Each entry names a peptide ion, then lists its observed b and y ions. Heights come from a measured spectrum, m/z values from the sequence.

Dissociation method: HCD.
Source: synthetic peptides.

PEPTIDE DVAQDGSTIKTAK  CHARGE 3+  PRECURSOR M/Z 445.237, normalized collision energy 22
215.103  14% b2
286.140  2% b3
403.243  2% y8²⁺
460.756  6% y9²⁺
524.785  11% y10²⁺
560.304  100% y11²⁺
805.478  2% y8
920.505  5% y9

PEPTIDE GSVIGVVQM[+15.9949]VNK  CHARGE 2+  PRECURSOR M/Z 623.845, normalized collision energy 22
147.113  6% y1
244.129  38% b3
261.156  13% y2
357.213  27% b4
360.224  4% y3
414.235  8% b5
502.284  38% y9²⁺
507.260  8% y4
513.303  16% b6
551.818  7% y10²⁺
612.372  8% b7
635.318  24% y5
734.387  45% y6
740.430  3% b8
833.455  18% y7
887.466  3% b9
890.476  100% y8
986.534  7% b10
1003.560  17% y9
1100.577  5% b11

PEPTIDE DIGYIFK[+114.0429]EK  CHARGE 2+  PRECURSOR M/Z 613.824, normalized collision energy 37
147.113  5% y1
229.118  63% b2
276.155  10% y2
286.140  63% b3
333.184  2% y4²⁺
389.727  1% y5²⁺
449.203  9% b4
518.293  73% y3
665.362  100% y4
778.446  52% y5
941.509  14% y6
998.531  53% y7

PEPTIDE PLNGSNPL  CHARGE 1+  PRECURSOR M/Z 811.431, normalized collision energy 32
211.144  41% b2
229.155  97% y2
325.187  77% b3
343.198  21% y3
382.208  30% b4
469.241  50% b5
583.283  100% b6
601.294  6% y6
680.336  15% b7

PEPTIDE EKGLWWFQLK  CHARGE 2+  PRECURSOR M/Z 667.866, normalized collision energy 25
147.113  19% y1
258.145  16% b2
260.197  16% y2
315.166  8% b3
388.255  14% y3
428.250  16% b4
535.324  32% y4
603.345  30% y9²⁺
614.330  11% b5
721.403  54% y5
800.409  5% b6
907.482  81% y6
947.477  5% b7
1020.567  11% y7
1075.536  8% b8
1077.588  100% y8
1188.620  8% b9

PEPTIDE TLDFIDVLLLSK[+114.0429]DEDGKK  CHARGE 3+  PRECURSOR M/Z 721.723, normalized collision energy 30
147.113  4% y1
215.139  37% b2
275.208  1% y2
330.166  22% b3
332.229  7% y3
447.256  5% y4
477.234  4% b4
510.751  3% y8²⁺
567.293  3% y9²⁺
576.299  6% y5
623.836  5% y10²⁺
680.378  8% y11²⁺
691.326  8% y6
729.912  9% y12²⁺
787.425  26% y13²⁺
804.414  1% b7
843.967  27% y14²⁺
917.498  26% b8
933.464  8% y7
975.015  100% y16²⁺
1020.496  29% y8
1031.557  6% y17²⁺
1133.580  23% y9
1246.664  16% y10
1359.748  10% y11
1458.816  1% y12
1573.843  2% y13

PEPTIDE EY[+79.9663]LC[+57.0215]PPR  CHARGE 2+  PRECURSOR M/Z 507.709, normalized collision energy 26
175.119  7% y1
272.172  7% y2
369.224  100% y3
373.080  6% b2
486.164  4% b3
529.255  19% y4
642.339  15% y5
646.194  1% b4
885.369  2% y6

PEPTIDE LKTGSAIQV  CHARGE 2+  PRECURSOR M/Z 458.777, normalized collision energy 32
118.086  44% y1
242.186  19% b2
246.145  23% y2
402.235  18% y8²⁺
558.325  100% b6
671.409  52% b7
799.467  15% b8
803.462  10% y8

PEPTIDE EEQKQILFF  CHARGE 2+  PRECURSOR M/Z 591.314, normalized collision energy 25
166.086  34% y1
259.092  5% b2
313.155  100% y2
378.698  5% b6²⁺
387.151  3% b3
426.239  14% y3
435.240  8% b7²⁺
508.774  8% b8²⁺
515.246  2% b4
539.323  1% y4
643.305  5% b5
667.381  2% y5
756.389  24% b6
795.476  6% y6
869.473  60% b7
923.535  7% y7
1016.541  13% b8

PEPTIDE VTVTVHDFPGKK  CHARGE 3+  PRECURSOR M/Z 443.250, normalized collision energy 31
147.113  43% y1
201.123  66% b2
275.208  6% y2
332.229  3% y3
401.239  2% b4
414.722  64% y7²⁺
429.282  32% y4
464.256  33% y8²⁺
514.780  71% y9²⁺
564.314  88% y10²⁺
576.350  23% y5
591.319  3% b11²⁺
614.838  100% y11²⁺
691.377  28% y6
828.436  37% y7
927.505  13% y8
1028.552  19% y9

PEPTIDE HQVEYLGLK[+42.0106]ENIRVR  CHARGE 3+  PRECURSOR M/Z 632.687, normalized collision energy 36
175.119  18% y1
266.125  29% b2
274.187  5% y2
329.211  4% y5²⁺
365.193  5% b3
430.288  3% y3
478.785  4% y7²⁺
494.236  4% b4
535.327  2% y8²⁺
563.838  22% y9²⁺
620.380  16% y10²⁺
657.299  4% b5
657.415  4% y5
701.912  34% y11²⁺
766.433  46% y12²⁺
786.458  5% y6
815.967  100% y13²⁺
827.405  4% b7
879.997  61% y14²⁺
940.489  5% b8
956.564  4% y7
1126.669  8% y9
1239.753  1% y10

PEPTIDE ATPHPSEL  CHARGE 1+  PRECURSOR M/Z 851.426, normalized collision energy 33
261.145  4% y2
270.145  5% b3
348.177  7% y3
407.204  62% b4
445.229  100% y4
504.257  4% b5
582.288  13% y5
591.289  4% b6
679.341  71% y6
720.331  10% b7
780.389  3% y7

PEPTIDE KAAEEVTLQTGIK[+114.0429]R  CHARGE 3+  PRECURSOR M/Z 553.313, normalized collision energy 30
175.119  13% y1
294.185  4% y4²⁺
344.709  12% y5²⁺
365.193  12% b7²⁺
417.257  15% y2
421.735  5% b8²⁺
529.262  19% b5
530.341  15% y3
536.288  6% b10²⁺
587.362  72% y4
628.330  32% b6
688.410  100% y5
729.378  66% b7
816.469  46% y6
842.462  37% b8
929.553  10% y7
970.520  10% b9